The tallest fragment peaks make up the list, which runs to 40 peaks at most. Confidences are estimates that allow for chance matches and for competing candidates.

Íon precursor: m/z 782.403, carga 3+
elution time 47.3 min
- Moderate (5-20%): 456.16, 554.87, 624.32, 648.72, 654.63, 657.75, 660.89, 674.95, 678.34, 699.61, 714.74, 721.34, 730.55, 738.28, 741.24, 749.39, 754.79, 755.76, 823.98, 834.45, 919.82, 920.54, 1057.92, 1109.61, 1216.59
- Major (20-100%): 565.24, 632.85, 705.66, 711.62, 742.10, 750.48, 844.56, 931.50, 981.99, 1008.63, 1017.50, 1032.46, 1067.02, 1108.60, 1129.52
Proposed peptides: {"VLVATC[Propionamide]TSANGKPPSAVSWETR": "75%"}
Precursor neutral mass: 2344.187 Da
Peak assignments:
y5: 678.34
y9: 1032.46
y10: 1129.52
y10 2+: 565.24
y13 2+: 714.74
y14 2+: 750.48
y16 2+: 844.56
y17 2+: 931.50
y18 2+: 981.99
y19 2+: 1017.50
y20 2+: 1067.02
b12: 1216.59
b14 2+: 705.66
b17 2+: 834.45
y19-H2O 2+: 1008.63
y12 2+ or b13 2+: 657.75
b15 2+ or y21 3+: 749.39

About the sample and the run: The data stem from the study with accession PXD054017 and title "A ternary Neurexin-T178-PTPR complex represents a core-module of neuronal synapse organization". The study covers Mus musculus and Rattus norvegicus. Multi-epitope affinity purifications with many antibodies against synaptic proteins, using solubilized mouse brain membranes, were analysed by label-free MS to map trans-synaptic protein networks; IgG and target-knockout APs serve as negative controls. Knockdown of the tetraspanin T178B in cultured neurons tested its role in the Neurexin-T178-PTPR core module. Sample details: material: brain membrane fraction; treatment: affinity purification with anti-NRX1-3; method: Orbitrap Elite, CID top10. Proteolysis was carried out with trypsin. The technique used to fragment the peptides was CID. Low-resolution MS/MS; allow 0.5 m/z on fragment masses.